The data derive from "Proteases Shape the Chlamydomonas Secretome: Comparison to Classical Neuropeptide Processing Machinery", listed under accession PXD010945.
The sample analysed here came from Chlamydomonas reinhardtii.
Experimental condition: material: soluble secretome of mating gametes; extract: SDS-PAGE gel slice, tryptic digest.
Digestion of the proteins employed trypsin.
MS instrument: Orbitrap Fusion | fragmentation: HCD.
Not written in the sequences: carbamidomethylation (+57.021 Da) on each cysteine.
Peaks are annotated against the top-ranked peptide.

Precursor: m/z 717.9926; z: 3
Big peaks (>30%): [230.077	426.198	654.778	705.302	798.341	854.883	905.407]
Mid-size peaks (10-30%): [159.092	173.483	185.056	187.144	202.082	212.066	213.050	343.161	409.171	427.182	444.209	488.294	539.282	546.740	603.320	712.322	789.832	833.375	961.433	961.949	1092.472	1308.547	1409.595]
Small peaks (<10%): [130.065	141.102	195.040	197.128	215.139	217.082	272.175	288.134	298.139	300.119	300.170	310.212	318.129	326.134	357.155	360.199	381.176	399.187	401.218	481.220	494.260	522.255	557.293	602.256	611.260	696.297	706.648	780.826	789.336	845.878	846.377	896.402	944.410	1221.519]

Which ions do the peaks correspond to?
360.20 [y3 +NRA] | 488.29 [y4 +K] | 603.32 [y5 +D] | 833.38 [y7 +DD] | 961.43 [y8 +Q] | 481.22 [y8^2+] | 1092.47 [y9 +M] | 546.74 [y9^2+] | 1221.52 [y10 +E] | 611.26 [y10^2+] | 1308.55 [y11 +S] | 654.78 [y11^2+] | 1409.60 [y12 +T] | 705.30 [y12^2+] | 798.34 [y13^2+ +W] | 854.88 [y14^2+ +L] | 905.41 [y15^2+ +T] | 961.95 [y16^2+ +L] | 230.08 [b2 +DN] | 343.16 [b3 +L] | 444.21 [b4 +T] | 557.29 [b5 +L] | 944.41 [y8-NH3] | 602.26 [y10-H2O^2+] | 696.30 [y12-H2O^2+] | 789.34 [y13-H2O^2+] | 789.83 [y13-NH3^2+] | 845.88 [y14-H2O^2+] | 846.38 [y14-NH3^2+] | 896.40 [y15-H2O^2+] | 212.07 [b2-H2O] | 213.05 [b2-NH3] | 326.13 [b3-NH3] | 426.20 [b4-H2O] | 427.18 [b4-NH3] | 539.28 [b5-H2O] | 202.08 [a2] | 712.32 [parent-NH3^3+] | 187.14 [int LT-CO] | 197.13 [int LT-H2O] | 215.14 [int LT] | 217.08 [int SE] | 272.18 [int LW-CO] | 288.13 [int WT] | 300.12 [int TSE-H2O] | 300.17 [int LW] | 318.13 [int TSE] | 401.22 [int TLW] | 159.09 [immonium W]

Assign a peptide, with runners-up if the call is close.
#1 DNLTLWTSEMQDDDKNRA (high, 99%)

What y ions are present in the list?
y3, y4, y5, y7, y8, y9, y10, y11, y12, y13, y14, y15 and y16.